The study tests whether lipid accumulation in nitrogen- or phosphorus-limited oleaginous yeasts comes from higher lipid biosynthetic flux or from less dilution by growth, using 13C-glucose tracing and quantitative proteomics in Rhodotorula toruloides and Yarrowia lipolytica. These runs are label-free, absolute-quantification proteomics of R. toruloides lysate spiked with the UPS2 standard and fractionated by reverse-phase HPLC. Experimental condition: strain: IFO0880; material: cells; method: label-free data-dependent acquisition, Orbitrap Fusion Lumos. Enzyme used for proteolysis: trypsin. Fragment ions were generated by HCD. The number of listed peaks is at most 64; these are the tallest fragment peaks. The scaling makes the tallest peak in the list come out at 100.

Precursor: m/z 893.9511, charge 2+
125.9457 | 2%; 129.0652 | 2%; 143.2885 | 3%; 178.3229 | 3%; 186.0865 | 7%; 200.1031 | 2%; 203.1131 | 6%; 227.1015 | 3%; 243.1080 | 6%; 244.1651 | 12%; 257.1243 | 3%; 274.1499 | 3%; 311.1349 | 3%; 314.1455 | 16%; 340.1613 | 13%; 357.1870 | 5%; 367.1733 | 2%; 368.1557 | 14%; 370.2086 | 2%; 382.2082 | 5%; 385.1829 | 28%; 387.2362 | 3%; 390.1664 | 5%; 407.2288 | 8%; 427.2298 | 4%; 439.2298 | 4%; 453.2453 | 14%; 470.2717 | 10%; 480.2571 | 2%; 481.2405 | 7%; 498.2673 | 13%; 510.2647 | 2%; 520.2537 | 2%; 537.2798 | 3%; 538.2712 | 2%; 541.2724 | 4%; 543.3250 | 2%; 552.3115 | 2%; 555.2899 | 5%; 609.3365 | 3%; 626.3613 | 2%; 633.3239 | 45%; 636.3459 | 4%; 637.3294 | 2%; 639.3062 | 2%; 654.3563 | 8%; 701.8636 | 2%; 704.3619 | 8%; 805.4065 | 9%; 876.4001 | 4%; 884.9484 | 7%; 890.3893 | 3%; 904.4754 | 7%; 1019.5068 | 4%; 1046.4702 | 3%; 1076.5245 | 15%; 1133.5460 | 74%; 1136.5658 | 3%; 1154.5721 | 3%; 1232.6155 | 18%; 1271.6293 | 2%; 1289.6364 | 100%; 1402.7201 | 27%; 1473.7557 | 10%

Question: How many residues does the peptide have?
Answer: Peptide length = 19 residues.

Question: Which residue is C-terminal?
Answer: K, lysine.

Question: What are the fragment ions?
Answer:
ion	m/z
y2 +PK	244.17
y3 +Y	407.23
y5 +PE	633.32
y6 +A	704.36
y7 +T	805.41
y8 +V	904.48
y9 +D	1019.51
y10 +G	1076.52
y11 +G	1133.55
y12 +V	1232.62
y13 +G	1289.64
y14 +I	1402.72
y14 2+	701.86
y15 +A	1473.76
b2 +AG	129.07
b3 +G	186.09
b4 +Q	314.15
b5 +A	385.18
b6 +I	498.27
b7 +G	555.29
b8 +V	654.36
b14	1154.57
y13-H2O	1271.63
b5-H2O	367.17
b5-NH3	368.16
b6-H2O	480.26
b6-NH3	481.24
b7-H2O	537.28
b8-H2O	636.35
b8-NH3	637.33
b14-H2O	1136.57
a5	357.19
a6	470.27
a8	626.36
parent-H2O 2+	884.95
int. QA	200.10
int. PE	227.10
int. GGQ	243.11
int. GQA	257.12
int. GQAI	370.21
int. PEY	390.17

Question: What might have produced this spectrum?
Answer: AGGQAIGVGGDVTAPEYPK
Probability correct: 0.99
Alternatives: -

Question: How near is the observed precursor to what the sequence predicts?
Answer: We calculate m/z 893.9521, so the error is -1.2 ppm.